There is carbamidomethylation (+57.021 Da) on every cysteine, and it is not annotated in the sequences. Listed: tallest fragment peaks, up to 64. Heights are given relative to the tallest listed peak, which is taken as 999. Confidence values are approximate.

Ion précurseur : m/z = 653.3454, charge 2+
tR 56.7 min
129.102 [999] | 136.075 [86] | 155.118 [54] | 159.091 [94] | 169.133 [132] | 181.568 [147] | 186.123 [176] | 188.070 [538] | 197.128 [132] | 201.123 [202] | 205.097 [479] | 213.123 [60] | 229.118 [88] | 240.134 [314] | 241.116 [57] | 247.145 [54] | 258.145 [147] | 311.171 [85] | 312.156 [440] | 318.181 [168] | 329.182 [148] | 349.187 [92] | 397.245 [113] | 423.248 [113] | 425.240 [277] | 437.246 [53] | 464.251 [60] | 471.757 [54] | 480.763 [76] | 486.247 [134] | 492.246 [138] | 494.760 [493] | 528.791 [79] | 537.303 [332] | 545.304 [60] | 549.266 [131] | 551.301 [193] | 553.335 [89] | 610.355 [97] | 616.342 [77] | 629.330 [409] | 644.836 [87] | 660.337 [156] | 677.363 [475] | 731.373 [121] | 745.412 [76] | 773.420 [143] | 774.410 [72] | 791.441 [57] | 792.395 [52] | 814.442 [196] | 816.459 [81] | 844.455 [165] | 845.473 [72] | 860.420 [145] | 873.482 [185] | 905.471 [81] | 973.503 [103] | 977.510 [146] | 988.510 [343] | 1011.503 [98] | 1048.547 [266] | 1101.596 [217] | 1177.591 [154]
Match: KEAYGKPVDIW (confidence 0.99)
Modifications: none
Monoisotopic mass: 1304.6765 Da
Matched intensity: 63%
Cleavages seen: 10 of 10
Protein's organism: Homo sapiens
Neutral mass: 1304.676 Da
Residues whose order the peaks leave open: none
Interpreted peaks: 205.097 = y1; 318.181 = y2; 629.330 = y5; 814.442 = y7; 977.510 = y8; 1048.547 = y9; 1177.591 = y10; 258.145 = b2; 329.182 = b3; 492.246 = b4; 549.266 = b5; 677.363 = b6; 774.410 = b7; 873.482 = b8; 437.246 = b8^2+; 988.510 = b9; 494.760 = b9^2+; 1101.596 = b10; 551.301 = b10^2+; 240.134 = b2-H2O; 241.116 = b2-NH3; 311.171 = b3-H2O; 312.156 = b3-NH3; 660.337 = b6-NH3; 486.247 = b9-NH3^2+; 464.251 = a4; 644.836 = prec-NH3^2+; 169.133 = int PV-CO; 186.123 = int GK; 197.128 = int PV; 201.123 = int DI-CO; 229.118 = int DI; 349.187 = int YGK; 425.240 = int PVDI; 136.075 = Imm-Y; 159.091 = Imm-W

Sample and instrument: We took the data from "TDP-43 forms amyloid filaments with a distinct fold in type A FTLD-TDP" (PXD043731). The sample analysed here came from Homo sapiens. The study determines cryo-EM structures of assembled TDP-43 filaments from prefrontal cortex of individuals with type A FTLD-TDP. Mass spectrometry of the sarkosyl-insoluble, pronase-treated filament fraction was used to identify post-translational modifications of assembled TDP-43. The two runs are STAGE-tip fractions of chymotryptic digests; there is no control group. Peptides were produced with chymotrypsin as the protease. MS/MS on Orbitrap Eclipse, fragmentation by HCD.